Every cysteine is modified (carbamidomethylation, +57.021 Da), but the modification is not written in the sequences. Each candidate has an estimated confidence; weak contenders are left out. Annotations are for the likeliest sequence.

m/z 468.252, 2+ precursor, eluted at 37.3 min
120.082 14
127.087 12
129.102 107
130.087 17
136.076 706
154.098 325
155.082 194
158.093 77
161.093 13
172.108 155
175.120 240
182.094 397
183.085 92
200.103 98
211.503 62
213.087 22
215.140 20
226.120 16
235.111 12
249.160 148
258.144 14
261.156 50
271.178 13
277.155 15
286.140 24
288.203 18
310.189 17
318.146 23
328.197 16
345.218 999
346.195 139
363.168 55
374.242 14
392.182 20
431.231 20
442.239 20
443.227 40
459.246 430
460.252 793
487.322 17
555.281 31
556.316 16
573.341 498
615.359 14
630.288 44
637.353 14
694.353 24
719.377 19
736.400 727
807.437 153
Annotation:
ion	m/z
y3	345.218
y4	460.252
y6	736.400
immonium Y	136.076
y5	573.341
precursor-H2O²⁺	459.246
b2-H2O	182.094
y1	175.120
a2	172.108
y7	807.437
int. YI-CO	249.160
b2	200.103
y1-NH3	158.093
b3	363.168
b6-H2O	630.288
y4-NH3	443.227
int. IDG	286.140
int. YID	392.182
y4-H2O	442.239
y6-NH3	719.377
y2	288.203
y5-NH3	556.316
y3-NH3	328.197
int. YI	277.155
y2-NH3	271.178
Candidate: QAYIDGLR
Certainty: very strong
PTMs: none
Elemental formula: C41H66N12O13
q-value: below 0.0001
Source protein: Methionine synthase (metH, Q57FI9)
Protein positions: 902-909
Organism: Brucella abortus

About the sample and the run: Sample from Brucella abortus. Sample conditions: strain: 104-M; material: cells. enzyme=trypsin. Data were collected on Q Exactive.